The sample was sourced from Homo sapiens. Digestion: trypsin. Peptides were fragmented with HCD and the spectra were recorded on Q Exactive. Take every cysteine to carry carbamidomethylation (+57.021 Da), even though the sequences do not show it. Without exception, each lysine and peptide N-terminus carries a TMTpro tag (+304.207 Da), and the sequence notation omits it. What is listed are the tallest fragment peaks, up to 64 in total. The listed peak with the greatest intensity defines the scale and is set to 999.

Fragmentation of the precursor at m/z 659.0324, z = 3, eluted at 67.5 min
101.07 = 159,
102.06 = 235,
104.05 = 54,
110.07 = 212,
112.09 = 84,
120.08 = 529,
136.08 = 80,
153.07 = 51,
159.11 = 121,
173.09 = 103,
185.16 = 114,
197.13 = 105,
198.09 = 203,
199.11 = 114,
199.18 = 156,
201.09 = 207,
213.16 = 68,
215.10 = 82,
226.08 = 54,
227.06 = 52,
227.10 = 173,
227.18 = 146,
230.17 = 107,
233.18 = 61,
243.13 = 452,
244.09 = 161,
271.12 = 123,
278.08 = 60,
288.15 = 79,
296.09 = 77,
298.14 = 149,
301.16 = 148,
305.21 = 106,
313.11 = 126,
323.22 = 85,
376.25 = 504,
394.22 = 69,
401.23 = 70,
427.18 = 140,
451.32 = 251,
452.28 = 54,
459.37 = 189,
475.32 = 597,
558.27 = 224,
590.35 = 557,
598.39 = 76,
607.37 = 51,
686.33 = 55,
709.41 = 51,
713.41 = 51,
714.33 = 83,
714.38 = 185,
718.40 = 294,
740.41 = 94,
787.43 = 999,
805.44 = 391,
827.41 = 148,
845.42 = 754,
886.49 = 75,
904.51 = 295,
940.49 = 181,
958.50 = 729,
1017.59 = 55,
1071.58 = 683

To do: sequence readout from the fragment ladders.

The precursor appears at m/z 659.0324 with charge 3+; its neutral mass is 1974.075 Da.

y series, read from the C-terminus, beginning at water plus a proton (19.018):
y? 558.27: +539.25 = an open gap
y? 714.38: +156.11 = R
y? 845.42: +131.04 = M
y? 958.50: +113.08 = L/I
y? 1071.58: +113.08 = L/I
What remains between the final y ion and the whole peptide (MH+)? 903.50 = an open gap

b series (read from the N-terminus; start 1.007, a proton):
b1 376.25: +375.24 = A with the terminal +304.21
b2 475.32: +99.07 = V
b3 590.35: +115.03 = D
b4 718.40: +128.05 = Q
b5 805.44: +87.04 = S
b6 904.51: +99.07 = V
b7 1017.59: +113.08 = L/I

Partial sequence: AVDQSVLLMR(539.25 Da). Any L could be I.

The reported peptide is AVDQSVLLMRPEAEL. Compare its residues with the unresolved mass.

539.25 = PEAEL (calculated 539.259)
Calculated mass 1974.078 Da; observed 1974.075 Da.

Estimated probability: 0.99
Marked peaks: 558.27 [y5] | 714.38 [y6] | 845.42 [y7] | 958.50 [y8] | 1071.58 [y9] | 376.25 [b1] | 475.32 [b2] | 590.35 [b3] | 718.40 [b4] | 805.44 [b5] | 904.51 [b6] | 1017.59 [b7] | 709.41 [b10^2+] | 243.13 [y2-H2O] | 827.41 [y7-H2O] | 940.49 [y8-H2O] | 787.43 [b5-H2O] | 886.49 [b6-H2O] | 173.09 [internal EA-CO] | 185.16 [internal VL-CO] | 199.11 [internal PE-CO] | 199.18 [internal LL-CO] | 201.09 [internal EA] | 213.16 [internal VL] | 215.10 [internal VD] | 227.10 [internal PE] | 227.18 [internal LL] | 244.09 [internal DQ] | 288.15 [internal MR] | 298.14 [internal PEA] | 401.23 [internal LMR] | 427.18 [internal PEAE] | 101.07 [Imm-Q] | 102.06 [Imm-E] | 104.05 [Imm-M] | 112.09 [Imm-R-NH3] | 305.21 [intact tag]